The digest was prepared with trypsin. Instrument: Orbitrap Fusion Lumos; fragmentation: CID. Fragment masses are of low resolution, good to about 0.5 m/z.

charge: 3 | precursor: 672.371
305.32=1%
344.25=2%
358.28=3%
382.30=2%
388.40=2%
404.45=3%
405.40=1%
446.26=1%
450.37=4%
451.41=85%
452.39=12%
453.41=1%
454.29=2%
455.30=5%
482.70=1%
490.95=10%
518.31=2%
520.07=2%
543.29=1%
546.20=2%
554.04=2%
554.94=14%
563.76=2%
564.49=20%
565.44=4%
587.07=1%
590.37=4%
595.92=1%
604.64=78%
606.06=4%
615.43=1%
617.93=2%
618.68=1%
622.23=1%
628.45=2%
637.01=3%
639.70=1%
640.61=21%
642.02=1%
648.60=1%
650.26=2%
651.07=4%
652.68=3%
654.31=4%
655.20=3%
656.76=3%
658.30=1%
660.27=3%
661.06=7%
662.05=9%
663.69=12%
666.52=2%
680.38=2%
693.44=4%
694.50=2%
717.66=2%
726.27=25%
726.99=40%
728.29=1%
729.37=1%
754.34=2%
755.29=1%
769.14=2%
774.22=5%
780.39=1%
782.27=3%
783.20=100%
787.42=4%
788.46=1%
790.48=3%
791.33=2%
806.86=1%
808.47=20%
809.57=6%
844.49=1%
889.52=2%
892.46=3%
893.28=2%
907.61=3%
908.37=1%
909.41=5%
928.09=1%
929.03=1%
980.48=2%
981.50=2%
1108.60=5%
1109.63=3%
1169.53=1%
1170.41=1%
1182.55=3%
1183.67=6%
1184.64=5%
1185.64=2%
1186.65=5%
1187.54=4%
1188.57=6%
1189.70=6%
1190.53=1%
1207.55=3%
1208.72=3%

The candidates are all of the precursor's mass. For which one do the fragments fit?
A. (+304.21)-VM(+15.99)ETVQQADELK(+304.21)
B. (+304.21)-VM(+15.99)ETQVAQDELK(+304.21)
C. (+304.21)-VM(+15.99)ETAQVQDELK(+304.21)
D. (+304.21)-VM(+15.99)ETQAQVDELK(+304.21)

D, i.e. (+304.21)-VM(+15.99)ETQAQVDELK(+304.21).

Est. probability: 99%
Labelled peaks: b11^2 783.20; y1 451.41; b8^2 604.64; b10^2 726.27; y4 808.47; y2 564.49; b7^2 554.94; y1+i 452.39; b6^2 490.95; b9^2 662.05; y4+i 809.57; b5 909.41; b7 1108.60; y3 693.44; y2+i 565.44; b5-NH3 892.46; y5 907.61; b8 1207.55; b1 404.45; b7+i 1109.63; y4-H2O 790.48; b8+i 1208.72; b6 980.48; b5-NH3+i 893.28; y3+i 694.50; b1+i 405.40